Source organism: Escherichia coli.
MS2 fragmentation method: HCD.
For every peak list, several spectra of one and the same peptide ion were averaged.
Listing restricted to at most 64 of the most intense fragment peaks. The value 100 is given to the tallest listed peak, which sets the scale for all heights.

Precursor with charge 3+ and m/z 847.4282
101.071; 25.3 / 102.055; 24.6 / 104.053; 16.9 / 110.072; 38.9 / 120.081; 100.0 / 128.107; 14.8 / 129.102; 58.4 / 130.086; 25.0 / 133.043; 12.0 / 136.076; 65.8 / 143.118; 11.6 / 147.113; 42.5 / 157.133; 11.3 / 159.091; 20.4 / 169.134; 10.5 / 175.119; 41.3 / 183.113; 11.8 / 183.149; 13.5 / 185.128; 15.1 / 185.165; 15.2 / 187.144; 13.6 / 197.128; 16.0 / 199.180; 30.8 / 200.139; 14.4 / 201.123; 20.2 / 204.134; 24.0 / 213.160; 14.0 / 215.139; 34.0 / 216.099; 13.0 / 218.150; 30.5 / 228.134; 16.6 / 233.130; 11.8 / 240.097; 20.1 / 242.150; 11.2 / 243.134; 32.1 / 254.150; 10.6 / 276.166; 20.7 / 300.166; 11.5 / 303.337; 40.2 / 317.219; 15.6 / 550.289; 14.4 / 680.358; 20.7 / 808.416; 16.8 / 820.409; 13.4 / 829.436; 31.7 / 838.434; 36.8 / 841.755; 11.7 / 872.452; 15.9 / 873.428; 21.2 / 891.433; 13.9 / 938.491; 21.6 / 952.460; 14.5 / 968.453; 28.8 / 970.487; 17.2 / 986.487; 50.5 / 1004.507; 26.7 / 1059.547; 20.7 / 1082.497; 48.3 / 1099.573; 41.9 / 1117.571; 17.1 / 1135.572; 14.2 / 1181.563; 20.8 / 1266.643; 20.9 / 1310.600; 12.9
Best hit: (ac)-TKIDGNYGIILEVNC(cam)QTDFVAK
Estimated probability: 0.90
Next best: TK(ac)IDGNYGIILEVNC(cam)QTDFVAK 0.10
These differ only in where the modification sits.
PTMs: acetylation on the N-terminus and carbamidomethylation on C15
Monoisotopic mass: 2539.2628 Da
Share of listed intensity explained: 54%
Backbone bonds with an ion: 11 of 21
Source protein: Elongation factor Ts (tsf, P0A6P1)
Protein positions: 64-85
Residues whose order the peaks leave open: T1-G8, T17-F19
Matched peaks (best match):
Q immonium 101.071
E immonium 102.055
F immonium 120.081
y1-H2O 129.102
y1-NH3 130.086
C(cam) immonium 133.043
Y immonium 136.076
y1 147.113
y2-H2O 200.139
y2-NH3 201.123
LE-CO internal 215.139
y2 218.150
LE internal 243.134
b2-H2O 254.150
y3 317.219
b10-H2O++ 550.289
y6 680.358
y7 808.416
prec-NH3+++ 841.755
b8 891.433
y8 968.453
b9-H2O 986.487
b9 1004.507
y9 1082.497
b10-H2O 1099.573
y10 1181.563
y11 1310.600